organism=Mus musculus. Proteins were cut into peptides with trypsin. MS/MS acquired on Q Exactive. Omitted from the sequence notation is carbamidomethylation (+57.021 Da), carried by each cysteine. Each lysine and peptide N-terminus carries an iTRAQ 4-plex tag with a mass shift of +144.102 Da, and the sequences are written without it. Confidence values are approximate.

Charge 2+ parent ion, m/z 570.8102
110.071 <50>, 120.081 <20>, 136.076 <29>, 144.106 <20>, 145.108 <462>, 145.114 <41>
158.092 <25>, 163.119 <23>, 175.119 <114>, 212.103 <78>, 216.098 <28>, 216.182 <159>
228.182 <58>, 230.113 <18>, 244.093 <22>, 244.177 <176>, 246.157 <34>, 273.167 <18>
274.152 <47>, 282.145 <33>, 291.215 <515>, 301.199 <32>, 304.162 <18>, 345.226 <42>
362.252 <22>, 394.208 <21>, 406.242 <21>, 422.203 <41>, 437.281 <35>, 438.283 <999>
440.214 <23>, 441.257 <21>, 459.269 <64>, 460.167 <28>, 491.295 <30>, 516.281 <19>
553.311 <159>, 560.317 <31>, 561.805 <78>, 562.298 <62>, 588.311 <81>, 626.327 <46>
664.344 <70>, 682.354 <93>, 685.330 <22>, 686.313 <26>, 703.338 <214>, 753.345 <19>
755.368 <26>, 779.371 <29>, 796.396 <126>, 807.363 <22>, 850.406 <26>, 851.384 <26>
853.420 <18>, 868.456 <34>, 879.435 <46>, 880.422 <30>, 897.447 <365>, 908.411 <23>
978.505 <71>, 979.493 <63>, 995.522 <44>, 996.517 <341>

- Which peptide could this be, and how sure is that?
  VTNEDFK
How sure: confident, 99%

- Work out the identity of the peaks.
  F immonium (120.081); whole tag (145.108); internal-TN (216.098); a1 (216.182); internal-NE (244.093); b1 (244.177); y1 (291.215); b2 (345.226); y2 (438.283); b3-H2O (441.257); b3 (459.269); internal-TNED (460.167); y3 (553.311); a4 (560.317); precursor-H2O++ (561.805); precursor-NH3++ (562.298); b4 (588.311); y4-H2O (664.344); y4 (682.354); b5-H2O (685.330); b5-NH3 (686.313); b5 (703.338); y5-NH3 (779.371); y5 (796.396); b6 (850.406); y6-H2O (879.435); y6-NH3 (880.422); y6 (897.447)

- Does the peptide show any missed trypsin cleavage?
  None.

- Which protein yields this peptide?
  26S proteasome regulatory subunit 4 (Psmc1, P62192), residues 414 to 420.

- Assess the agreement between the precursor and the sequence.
  The theoretical value, m/z 570.8106, yields a relative error of -0.7 ppm.

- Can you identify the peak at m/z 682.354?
  The signal at m/z 682.354 is annotated y4: the last 4 residues (EDFK), charge 1+.